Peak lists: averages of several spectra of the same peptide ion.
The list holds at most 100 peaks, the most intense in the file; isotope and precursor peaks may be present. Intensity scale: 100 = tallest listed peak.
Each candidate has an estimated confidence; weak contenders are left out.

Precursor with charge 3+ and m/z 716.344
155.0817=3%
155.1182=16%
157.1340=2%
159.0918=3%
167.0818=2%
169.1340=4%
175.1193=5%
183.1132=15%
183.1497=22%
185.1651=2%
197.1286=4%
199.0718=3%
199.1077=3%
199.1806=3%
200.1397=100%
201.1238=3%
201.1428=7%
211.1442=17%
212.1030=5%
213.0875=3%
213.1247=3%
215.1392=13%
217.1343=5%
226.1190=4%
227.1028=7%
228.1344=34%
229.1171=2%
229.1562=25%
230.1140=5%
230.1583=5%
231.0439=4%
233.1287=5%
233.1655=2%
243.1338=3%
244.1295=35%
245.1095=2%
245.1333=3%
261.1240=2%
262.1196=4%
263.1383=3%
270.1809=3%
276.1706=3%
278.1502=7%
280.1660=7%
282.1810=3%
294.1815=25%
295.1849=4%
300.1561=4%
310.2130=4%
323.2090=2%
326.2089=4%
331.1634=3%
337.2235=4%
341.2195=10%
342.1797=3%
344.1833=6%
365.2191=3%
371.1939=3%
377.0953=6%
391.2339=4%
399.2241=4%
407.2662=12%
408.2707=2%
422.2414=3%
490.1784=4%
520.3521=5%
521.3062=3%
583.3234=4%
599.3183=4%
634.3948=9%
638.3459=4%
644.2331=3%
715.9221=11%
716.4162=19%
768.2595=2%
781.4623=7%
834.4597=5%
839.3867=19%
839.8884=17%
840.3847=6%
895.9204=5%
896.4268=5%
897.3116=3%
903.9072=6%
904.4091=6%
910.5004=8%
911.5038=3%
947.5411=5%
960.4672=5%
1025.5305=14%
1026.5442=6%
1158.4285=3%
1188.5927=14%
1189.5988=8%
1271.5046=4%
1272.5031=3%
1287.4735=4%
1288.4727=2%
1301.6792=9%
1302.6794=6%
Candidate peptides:
* NILPC(+305.07)LYDEFNIIFK (confident)
Molecular formula: C98H147N21O29S2; Theoretical neutral mass: 2146.0115 Da; Matched intensity: 46%; Bond coverage: 11 of 14; Residues whose order the peaks leave open: N1-I2, P4-C5, F14-K15
What each peak is: 183.1497 internal-LP-CO, 200.1397 a2, 201.1428 a2 M+1, 211.1442 internal-LP, 228.1344 b2, 262.1196 internal-FN, 276.1706 y2-H2O, 294.1815 y2, 295.1849 y2 M+1, 323.2090 b3-H2O, 341.2195 b3, 391.2339 y6++, 407.2662 y3, 408.2707 y3 M+1, 520.3521 y4, 634.3948 y5, 781.4623 y6, 897.3116 internal-PC(+305.07)LYD, 903.9072 y12++, 904.4091 y12++ M+1, 910.5004 y7, 911.5038 y7 M+1, 1025.5305 y8, 1026.5442 y8 M+1, 1188.5927 y9, 1189.5988 y9 M+1, 1301.6792 y10, 1302.6794 y10 M+1

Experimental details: Sample from Escherichia coli. The peptide ions were fragmented by HCD.